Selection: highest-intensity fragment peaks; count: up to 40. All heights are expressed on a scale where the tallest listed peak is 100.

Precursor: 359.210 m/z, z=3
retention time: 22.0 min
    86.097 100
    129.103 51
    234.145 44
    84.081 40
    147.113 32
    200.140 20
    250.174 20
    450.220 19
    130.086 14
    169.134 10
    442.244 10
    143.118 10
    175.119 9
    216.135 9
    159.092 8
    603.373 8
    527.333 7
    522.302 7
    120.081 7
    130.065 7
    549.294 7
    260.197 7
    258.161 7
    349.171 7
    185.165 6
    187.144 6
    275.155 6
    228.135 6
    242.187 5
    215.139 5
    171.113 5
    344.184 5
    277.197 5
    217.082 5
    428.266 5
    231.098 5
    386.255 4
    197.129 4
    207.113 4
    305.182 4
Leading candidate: LKWVVTDSK - 99%
Mods: none
Molecular formula: C50H82N12O14
Theoretical neutral mass: 1074.6073 Da
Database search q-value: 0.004
Peaks accounted for:
    86.097 100 [immonium L/I]
    129.103 51 [y1-H2O]
    234.145 44 [y2]
    84.081 40 [immonium K-NH3]
    147.113 32 [y1]
    200.140 20 [n/a]
    250.174 20 [n/a]
    450.220 19 [y4]
    130.086 14 [y1-NH3]
    169.134 10 [n/a]
    442.244 10 [n/a]
    143.118 10 [n/a]
    175.119 9 [n/a]
    216.135 9 [y2-H2O]
    159.092 8 [immonium W]
    603.373 8 [n/a]
    527.333 7 [b4]
    522.302 7 [n/a]
    120.081 7 [n/a]
    130.065 7 [n/a]
    549.294 7 [y5]
    260.197 7 [n/a]
    258.161 7 [n/a]
    349.171 7 [y3]
    185.165 6 [n/a]
    187.144 6 [n/a]
    275.155 6 [n/a]
    228.135 6 [n/a]
    242.187 5 [b2]
    215.139 5 [n/a]
    171.113 5 [n/a]
    344.184 5 [n/a]
    277.197 5 [n/a]
    217.082 5 [int. TD]
    428.266 5 [b3]
    231.098 5 [n/a]
    386.255 4 [n/a]
    197.129 4 [n/a]
    207.113 4 [n/a]
    305.182 4 [n/a]

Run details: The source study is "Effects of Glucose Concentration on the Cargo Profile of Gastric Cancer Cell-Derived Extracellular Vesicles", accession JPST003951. The specimen is from Mus musculus. EVs isolated from conditioned media of GAN-KP cells; proteins analysed by LC-MS/MS on a Q Exactive and searched against SwissProt Mus musculus. Sample details: strain: GAN-KP gastric cancer cells; material: extracellular vesicles from conditioned medium. Enzymatic digestion was performed using trypsin. MS instrument: Q Exactive.